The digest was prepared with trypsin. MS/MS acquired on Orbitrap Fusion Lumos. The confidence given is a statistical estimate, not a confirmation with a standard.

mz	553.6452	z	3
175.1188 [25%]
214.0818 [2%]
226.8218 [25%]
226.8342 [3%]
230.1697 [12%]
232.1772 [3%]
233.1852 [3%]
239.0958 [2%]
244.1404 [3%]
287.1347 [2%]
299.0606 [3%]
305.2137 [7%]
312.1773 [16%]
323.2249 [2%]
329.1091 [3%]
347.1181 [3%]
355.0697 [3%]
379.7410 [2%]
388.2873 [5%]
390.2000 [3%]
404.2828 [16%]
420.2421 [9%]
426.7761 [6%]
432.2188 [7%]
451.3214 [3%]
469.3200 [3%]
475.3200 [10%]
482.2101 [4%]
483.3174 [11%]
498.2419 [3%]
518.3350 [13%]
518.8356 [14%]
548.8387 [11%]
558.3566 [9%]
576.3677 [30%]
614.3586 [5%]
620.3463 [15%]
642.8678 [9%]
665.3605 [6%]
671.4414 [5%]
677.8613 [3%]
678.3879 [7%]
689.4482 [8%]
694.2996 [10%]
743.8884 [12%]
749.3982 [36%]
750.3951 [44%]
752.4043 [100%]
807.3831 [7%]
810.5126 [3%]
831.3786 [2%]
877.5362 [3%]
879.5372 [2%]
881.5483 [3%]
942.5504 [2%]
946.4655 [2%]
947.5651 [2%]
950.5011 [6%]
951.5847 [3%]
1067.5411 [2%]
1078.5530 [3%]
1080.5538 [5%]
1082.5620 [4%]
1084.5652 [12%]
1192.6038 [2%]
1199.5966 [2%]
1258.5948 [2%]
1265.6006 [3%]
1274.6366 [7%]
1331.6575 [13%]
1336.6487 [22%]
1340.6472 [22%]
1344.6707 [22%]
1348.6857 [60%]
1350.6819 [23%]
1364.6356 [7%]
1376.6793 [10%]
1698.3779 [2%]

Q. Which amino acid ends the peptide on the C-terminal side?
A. The residue is arginine (R).

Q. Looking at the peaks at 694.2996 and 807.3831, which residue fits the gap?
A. The gap is 113.0835, which matches leucine or isoleucine (L/I), residue mass 113.0841.

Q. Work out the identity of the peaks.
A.
m/z 175.1188: y1
m/z 287.1347: y2-NH3
m/z 305.2137: whole tag
m/z 420.2421: b1
m/z 426.7761: b2^2+
m/z 432.2188: y4
m/z 483.3174: b3^2+
m/z 548.8387: b4^2+
m/z 614.3586: b5^2+
m/z 620.3463: y8^2+
m/z 642.8678: b6^2+
m/z 678.3879: b7^2+
m/z 694.2996: y6
m/z 807.3831: y7

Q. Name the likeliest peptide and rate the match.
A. [+304.2071]-DK[+304.2071]IMMGAER
Estimated probability: 99%

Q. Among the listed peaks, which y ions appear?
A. y1, y4, y6, y7 and y8.

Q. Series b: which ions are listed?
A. b1, b2, b3, b4, b5, b6 and b7.

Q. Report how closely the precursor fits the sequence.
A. That is an error of -0.2 ppm, since the calculated m/z is 553.6453.